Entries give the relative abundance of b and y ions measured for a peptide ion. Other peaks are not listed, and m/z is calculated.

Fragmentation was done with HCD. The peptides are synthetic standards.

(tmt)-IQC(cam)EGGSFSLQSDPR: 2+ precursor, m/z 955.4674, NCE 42
175.119 36 y1
272.172 100 y2
343.254 10 b1
471.313 6 b2
631.344 2 b3
760.386 2 b4
817.408 1 b5
874.429 1 b6
961.461 2 b7

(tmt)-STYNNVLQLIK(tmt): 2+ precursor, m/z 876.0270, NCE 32
317.202 22 b1
376.276 100 y1
418.250 22 b2
489.360 44 y2
581.313 20 b3
602.444 41 y3
695.356 20 b4
730.502 36 y4
809.399 43 b5
843.586 46 y5
908.468 54 b6
942.655 12 y6
1021.552 36 b7
1056.698 11 y7
1149.610 39 b8
1170.741 14 y8
1262.694 27 b9
1333.804 8 y9
1375.778 21 b10
1434.852 7 y10

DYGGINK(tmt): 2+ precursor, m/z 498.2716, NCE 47
279.098 26 b2
336.119 14 b3
376.276 92 y1
393.140 6 b4
490.319 100 y2
603.403 5 y3
660.424 5 y4
717.446 12 y5

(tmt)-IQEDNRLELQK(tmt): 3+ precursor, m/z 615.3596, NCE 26
343.254 4 b1
376.276 4 y1
493.267 4 b6 2+
504.334 4 y2
565.348 100 y7 2+
600.355 7 b3
614.330 7 b8 2+
617.418 7 y3
622.862 7 y8 2+
715.382 50 b4
751.412 7 y10 2+
859.545 4 y5

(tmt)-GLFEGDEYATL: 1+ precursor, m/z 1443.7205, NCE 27
287.192 7 b1
400.276 19 b2
547.344 23 b3
676.387 59 b4
733.408 12 b5
848.435 100 b6
897.384 1 y8
977.478 63 b7
1044.452 2 y9
1140.541 78 b8
1211.578 90 b9
1312.626 54 b10

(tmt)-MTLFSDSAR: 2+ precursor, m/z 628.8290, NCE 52
175.119 100 y1
246.156 11 y2
361.211 44 b1
448.215 4 y4
462.258 65 b2
535.247 4 y5
575.342 39 b3
682.315 3 y6
722.411 8 b4
795.400 2 y7
809.443 2 b5
924.470 4 b6